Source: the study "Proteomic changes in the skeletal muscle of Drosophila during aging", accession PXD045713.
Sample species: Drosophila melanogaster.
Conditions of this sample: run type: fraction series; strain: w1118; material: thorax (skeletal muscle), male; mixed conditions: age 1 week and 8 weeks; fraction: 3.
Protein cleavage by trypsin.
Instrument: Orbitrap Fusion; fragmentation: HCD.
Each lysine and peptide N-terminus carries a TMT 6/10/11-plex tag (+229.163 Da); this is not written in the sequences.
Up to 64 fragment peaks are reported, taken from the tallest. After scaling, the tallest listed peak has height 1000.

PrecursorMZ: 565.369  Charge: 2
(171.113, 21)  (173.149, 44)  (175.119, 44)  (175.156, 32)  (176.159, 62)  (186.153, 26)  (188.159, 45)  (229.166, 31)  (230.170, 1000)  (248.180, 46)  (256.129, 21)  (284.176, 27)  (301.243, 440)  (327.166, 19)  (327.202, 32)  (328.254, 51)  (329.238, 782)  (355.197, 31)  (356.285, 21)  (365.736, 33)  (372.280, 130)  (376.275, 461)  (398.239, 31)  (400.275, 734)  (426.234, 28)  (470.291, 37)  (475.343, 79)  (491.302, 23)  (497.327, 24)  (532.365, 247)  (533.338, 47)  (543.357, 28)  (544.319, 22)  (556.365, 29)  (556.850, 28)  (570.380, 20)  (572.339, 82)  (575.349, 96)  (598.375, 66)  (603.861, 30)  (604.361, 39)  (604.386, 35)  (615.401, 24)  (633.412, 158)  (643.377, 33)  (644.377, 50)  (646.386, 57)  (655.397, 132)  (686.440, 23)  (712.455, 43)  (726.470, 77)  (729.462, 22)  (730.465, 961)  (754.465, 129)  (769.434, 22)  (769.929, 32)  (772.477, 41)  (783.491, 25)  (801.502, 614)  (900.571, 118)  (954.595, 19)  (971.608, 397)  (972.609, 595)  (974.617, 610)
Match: VAPTGVK, very strong
Modified residues: only the fixed ones
Share of listed intensity explained: 67%
Bonds covered: 6 of 6
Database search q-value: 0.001
Order not shown by the fragments: none
Matched peaks:
| m/z | ion |
|---|---|
| 230.17 | tag ion |
| 256.13 | internal-PTG |
| 301.24 | a1 |
| 327.17 | internal-APTG |
| 329.24 | b1 |
| 355.20 | internal-PTGV |
| 365.74 | y5²⁺ |
| 372.28 | a2 |
| 376.28 | y1 |
| 400.28 | b2 |
| 475.34 | y2 |
| 497.33 | b3 |
| 532.37 | y3 |
| 556.37 | precursor-H2O²⁺ |
| 570.38 | a4 |
| 598.38 | b4 |
| 615.40 | y4-H2O |
| 633.41 | y4 |
| 655.40 | b5 |
| 712.46 | y5-H2O |
| 726.47 | a6 |
| 730.47 | y5 |
| 754.47 | b6 |
| 783.49 | y6-H2O |
| 801.50 | y6 |